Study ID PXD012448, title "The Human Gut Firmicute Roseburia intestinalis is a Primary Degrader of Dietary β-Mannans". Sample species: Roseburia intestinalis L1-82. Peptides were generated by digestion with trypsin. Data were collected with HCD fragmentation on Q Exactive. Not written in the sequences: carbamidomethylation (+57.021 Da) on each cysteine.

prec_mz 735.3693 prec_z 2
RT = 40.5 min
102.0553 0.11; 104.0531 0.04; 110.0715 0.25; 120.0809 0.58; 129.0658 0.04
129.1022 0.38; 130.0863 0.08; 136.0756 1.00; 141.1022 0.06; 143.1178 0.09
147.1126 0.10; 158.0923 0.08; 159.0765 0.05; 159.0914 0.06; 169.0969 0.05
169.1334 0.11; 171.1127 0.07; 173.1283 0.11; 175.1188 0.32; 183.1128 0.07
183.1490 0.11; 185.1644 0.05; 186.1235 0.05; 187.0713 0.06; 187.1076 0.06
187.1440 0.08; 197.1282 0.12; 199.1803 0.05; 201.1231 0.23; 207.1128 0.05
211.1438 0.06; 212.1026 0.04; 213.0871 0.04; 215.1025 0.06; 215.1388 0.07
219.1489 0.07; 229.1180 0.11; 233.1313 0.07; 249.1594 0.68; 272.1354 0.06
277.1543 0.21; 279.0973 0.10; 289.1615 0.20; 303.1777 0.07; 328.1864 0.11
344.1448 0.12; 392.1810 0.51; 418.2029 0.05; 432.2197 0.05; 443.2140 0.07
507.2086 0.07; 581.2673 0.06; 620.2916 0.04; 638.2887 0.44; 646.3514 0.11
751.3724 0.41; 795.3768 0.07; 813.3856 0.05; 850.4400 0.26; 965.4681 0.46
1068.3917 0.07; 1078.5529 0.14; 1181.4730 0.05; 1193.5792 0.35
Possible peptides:
#1 LYDIDVIGYENR | 99%
Formula: C66H100N16O22
Theoretical neutral mass: 1468.7198 Da
Cleavages seen: 10 of 11
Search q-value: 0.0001
Order not shown by the fragments: L1-Y2
Fragment ions: Imm-E 102.0553, Imm-Y 136.0756, IG-CO internal 143.1178, y1-NH3+ 158.0923, IG internal 171.1127, y1+ 175.1188, DV-CO internal 187.1076, DI-CO internal 201.1231, DV internal 215.1025, DI internal 229.1180, a2+ 249.1594, y2-NH3+ 272.1354, b2+ 277.1543, YD internal 279.0973, y2+ 289.1615, IDV internal 328.1864, DID internal 344.1448, b3+ 392.1810, y3+ 418.2029, DIDV internal 443.2140, YDID internal 507.2086, y4+ 581.2673, b5+ 620.2916, y5+ 638.2887, y6+ 751.3724, y7+ 850.4400, y8+ 965.4681, y9+ 1078.5529, y10+ 1193.5792